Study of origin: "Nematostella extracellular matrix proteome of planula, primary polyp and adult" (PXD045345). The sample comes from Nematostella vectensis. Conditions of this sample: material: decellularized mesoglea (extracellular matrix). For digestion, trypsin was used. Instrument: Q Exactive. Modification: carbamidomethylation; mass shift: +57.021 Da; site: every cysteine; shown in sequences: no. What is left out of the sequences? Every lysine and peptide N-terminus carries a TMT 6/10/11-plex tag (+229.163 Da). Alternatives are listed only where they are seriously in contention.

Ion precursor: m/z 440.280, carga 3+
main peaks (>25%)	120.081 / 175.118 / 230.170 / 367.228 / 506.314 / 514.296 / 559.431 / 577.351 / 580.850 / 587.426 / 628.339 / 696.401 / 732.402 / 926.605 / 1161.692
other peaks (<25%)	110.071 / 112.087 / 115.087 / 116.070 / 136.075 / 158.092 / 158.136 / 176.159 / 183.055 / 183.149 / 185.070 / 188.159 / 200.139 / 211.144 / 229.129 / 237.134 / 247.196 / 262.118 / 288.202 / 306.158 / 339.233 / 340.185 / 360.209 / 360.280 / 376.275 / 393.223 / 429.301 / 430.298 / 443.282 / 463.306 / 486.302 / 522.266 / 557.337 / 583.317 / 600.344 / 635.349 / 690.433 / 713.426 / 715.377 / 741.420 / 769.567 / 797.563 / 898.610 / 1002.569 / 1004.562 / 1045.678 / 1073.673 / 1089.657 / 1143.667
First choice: KPLEFAR (very strong)
Mods: only the fixed ones | Elemental formula: C56[13C]8H105N13[15N]2O14 | Cleavages seen: 6 of 6 | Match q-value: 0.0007 | Protein: Uncharacterized protein (NEMVEDRAFT_v1g209135, A7SA68) | Location: 763-769 | Species: Nematostella vectensis
Fragment annotation: 120.081 (imm. F), 230.170 (tag ion), 559.431 (a1), 175.118 (y1), 926.605 (b4), 732.402 (y6), 587.426 (b1), 1073.673 (b5), 158.092 (y1-NH3), 393.223 (y3), 898.610 (a4), 1045.678 (a5), 797.563 (b3), 112.087 (imm. R-NH3), 340.185 (int PLE), 769.567 (a3), 522.266 (y4), 229.129 (y2-NH3), 635.349 (y5), 715.377 (y6-NH3)